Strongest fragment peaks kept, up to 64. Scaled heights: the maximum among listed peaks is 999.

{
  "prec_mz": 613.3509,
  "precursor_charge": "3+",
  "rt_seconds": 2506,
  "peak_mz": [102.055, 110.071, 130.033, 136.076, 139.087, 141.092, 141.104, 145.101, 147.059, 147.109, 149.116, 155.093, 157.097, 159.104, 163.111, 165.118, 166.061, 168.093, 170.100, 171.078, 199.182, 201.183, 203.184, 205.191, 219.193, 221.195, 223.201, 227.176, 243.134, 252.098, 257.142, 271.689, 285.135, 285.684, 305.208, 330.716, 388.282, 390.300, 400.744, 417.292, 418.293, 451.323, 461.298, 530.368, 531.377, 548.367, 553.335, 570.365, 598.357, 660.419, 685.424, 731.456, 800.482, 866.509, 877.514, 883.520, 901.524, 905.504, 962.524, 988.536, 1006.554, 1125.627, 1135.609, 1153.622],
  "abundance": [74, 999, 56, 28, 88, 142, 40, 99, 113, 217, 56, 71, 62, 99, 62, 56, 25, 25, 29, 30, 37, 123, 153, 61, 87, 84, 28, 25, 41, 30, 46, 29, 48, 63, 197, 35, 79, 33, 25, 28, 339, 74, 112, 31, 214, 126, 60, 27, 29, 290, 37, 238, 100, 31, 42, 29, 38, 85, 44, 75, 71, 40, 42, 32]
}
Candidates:
1. [+304.2054]-LLEAC[+71.0371]TFHK[+304.2054]P (0.90)
PTMs: an iTRAQ 8-plex tag on the N-terminus, propionamide on C5 and an iTRAQ 8-plex tag on K9
Chemical formula: C70[13C]14H136N20[15N]2O21S
Precursor mass error: -4.0 ppm
Cleavages seen: 8 of 9
Peaks accounted for: 102.055 = imm. E; 110.071 = imm. H; 243.134 = int LE; 285.135 = int FH; 305.208 = cleaved tag; 390.300 = a1; 418.293 = b1; 531.377 = b2; 548.367 = y2; 570.365 = int HK[+304.2054]; 660.419 = b3; 685.424 = y3; 731.456 = b4; 905.504 = b5; 988.536 = b6-H2O; 1006.554 = b6; 1125.627 = a7; 1135.609 = b7-H2O; 1153.622 = b7

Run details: This sample is of Capra hircus origin. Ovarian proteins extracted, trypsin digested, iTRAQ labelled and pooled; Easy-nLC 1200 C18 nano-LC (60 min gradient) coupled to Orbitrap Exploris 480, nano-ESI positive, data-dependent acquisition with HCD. Recorded for this sample: strain: Anhui white goat; material: ovary; itraq mix: prepubertal and pubertal ovaries. The protein sample was treated with trypsin for digestion.